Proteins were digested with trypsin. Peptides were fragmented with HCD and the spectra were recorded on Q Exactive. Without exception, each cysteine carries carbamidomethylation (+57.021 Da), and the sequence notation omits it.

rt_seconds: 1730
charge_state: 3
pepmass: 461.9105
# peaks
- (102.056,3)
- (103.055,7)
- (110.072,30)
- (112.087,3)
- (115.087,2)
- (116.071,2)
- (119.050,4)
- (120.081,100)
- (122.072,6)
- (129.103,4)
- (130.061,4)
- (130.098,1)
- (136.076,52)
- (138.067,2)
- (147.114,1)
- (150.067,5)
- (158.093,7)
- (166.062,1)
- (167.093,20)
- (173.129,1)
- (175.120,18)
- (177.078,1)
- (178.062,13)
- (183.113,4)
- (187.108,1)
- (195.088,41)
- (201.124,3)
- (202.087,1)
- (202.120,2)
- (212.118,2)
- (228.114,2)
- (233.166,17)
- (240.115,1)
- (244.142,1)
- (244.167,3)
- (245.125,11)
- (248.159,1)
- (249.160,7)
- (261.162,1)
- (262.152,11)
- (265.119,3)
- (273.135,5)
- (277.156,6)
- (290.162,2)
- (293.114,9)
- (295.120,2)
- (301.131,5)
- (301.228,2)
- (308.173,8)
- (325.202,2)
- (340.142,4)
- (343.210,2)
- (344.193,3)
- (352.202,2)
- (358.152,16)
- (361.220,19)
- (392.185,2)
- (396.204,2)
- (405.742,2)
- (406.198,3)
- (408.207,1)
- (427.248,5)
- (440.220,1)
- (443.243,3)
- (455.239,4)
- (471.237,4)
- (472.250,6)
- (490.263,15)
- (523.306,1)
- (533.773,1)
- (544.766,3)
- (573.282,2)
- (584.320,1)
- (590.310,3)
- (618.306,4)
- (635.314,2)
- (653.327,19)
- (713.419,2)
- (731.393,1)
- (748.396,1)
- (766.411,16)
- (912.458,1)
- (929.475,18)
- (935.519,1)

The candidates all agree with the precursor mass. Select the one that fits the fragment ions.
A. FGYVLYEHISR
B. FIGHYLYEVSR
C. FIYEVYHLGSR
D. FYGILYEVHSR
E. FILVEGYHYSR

B = FIGHYLYEVSR. Matching b and y ions: 3 for A, 12 for B, 3 for C, 2 for D and 3 for E.

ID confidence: firm, 99%
Assignments: 102.056 -> imm(E) | 110.072 -> imm(H) | 112.087 -> imm(R-NH3) | 120.081 -> imm(F) | 136.076 -> imm(Y) | 158.093 -> y1-NH3 | 167.093 -> int GH-CO | 175.120 -> y1 | 187.108 -> int VS | 195.088 -> int GH | 233.166 -> a2 | 244.142 -> y2-H2O | 245.125 -> y2-NH3 | 249.160 -> int YL-CO | 261.162 -> b2 | 262.152 -> y2 | 265.119 -> int YE-CO | 273.135 -> int HY-CO | 277.156 -> int YL | 293.114 -> int YE | 301.131 -> int HY | 308.173 -> int IGH | 343.210 -> y3-H2O | 344.193 -> y3-NH3 | 358.152 -> int GHY | 361.220 -> y3 | 392.185 -> int YEV | 406.198 -> int LYE | 427.248 -> a4 | 440.220 -> int YLY | 455.239 -> b4 | 471.237 -> int IGHY | 472.250 -> y4-H2O | 490.263 -> y4 | 533.773 -> y8++ | 590.310 -> a5 | 618.306 -> b5 | 635.314 -> y5-H2O | 653.327 -> y5 | 731.393 -> b6 | 748.396 -> y6-H2O | 766.411 -> y6 | 929.475 -> y7